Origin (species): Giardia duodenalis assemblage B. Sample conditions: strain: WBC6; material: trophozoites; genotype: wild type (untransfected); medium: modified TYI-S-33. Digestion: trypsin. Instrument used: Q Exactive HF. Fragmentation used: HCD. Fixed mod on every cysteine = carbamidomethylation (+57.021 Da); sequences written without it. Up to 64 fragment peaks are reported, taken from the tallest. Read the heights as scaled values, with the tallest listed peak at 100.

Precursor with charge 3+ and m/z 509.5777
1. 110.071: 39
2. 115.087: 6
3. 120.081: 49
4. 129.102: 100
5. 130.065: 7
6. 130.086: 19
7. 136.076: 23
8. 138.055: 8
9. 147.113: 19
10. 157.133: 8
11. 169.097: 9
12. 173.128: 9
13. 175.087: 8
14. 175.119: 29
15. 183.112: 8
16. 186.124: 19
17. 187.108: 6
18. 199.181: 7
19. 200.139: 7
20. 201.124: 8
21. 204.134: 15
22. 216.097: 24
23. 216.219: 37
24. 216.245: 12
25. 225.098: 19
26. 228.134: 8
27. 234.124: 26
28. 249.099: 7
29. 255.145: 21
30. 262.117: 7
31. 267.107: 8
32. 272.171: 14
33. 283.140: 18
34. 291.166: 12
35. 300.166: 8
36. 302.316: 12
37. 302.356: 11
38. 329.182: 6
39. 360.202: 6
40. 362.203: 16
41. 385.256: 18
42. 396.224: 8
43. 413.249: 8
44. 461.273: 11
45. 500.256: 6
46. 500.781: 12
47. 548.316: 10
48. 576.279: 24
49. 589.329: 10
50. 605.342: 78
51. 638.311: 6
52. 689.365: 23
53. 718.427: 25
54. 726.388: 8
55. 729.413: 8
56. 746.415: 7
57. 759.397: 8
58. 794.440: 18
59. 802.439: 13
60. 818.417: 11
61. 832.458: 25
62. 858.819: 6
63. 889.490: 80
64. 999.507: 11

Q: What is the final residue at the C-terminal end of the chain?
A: Lysine [K].

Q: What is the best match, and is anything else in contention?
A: NFEHCLHQVASGK
ID confidence: secure

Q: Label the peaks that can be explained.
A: 147.11: y1 +K, 204.13: y2 +G, 291.17: y3 +S, 362.20: y4 +A, 461.27: y5 +V, 589.33: y6 +Q, 726.39: y7 +H, 999.51: y9 +CL, 500.26: y9 2+, 262.12: b2 +NF, 129.10: y1-H2O, 130.09: y1-NH3, 187.11: y2-NH3, 234.12: a2, 216.10: internal ASG, 110.07: imm. H, 120.08: imm. F
Looks chimeric with: KGNLGYLPR [z=2] - 175.12: y1, 186.12: b2, 272.17: y2, 300.17: b3, 385.26: y3, 413.25: b4, 548.32: y4, 605.34: y5, 718.43: y6, 746.42: b7, 889.49: y8